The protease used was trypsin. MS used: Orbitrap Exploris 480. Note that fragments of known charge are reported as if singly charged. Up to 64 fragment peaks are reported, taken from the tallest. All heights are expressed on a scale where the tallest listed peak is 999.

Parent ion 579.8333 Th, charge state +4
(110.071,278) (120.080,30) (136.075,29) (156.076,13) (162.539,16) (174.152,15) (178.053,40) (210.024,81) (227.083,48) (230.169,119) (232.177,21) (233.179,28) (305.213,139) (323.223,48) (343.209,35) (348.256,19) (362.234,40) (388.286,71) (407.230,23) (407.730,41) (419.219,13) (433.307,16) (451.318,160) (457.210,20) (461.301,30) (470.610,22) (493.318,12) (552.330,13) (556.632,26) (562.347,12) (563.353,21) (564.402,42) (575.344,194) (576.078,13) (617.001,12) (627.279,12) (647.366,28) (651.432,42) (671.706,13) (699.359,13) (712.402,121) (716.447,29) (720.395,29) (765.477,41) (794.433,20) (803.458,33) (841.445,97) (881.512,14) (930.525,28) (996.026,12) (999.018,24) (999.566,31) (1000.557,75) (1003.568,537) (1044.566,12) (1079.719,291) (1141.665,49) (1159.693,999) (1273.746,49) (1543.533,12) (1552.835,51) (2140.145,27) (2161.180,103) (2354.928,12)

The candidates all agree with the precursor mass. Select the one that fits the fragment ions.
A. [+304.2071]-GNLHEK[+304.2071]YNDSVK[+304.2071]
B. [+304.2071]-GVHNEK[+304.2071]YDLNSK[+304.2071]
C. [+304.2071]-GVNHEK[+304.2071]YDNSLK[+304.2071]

The peptide is [+304.2071]-GVNHEK[+304.2071]YDNSLK[+304.2071] (C).

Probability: 99%
Fragment matches: 110.071 is imm. H; 575.344 is b3; 451.318 is y1; 305.213 is intact tag; 712.402 is b4; 841.445 is b5; 1273.746 is b6; 564.402 is y2; 651.432 is y3; 765.477 is y4; 362.234 is b1; 461.301 is b2; 136.075 is imm. Y; 433.307 is a2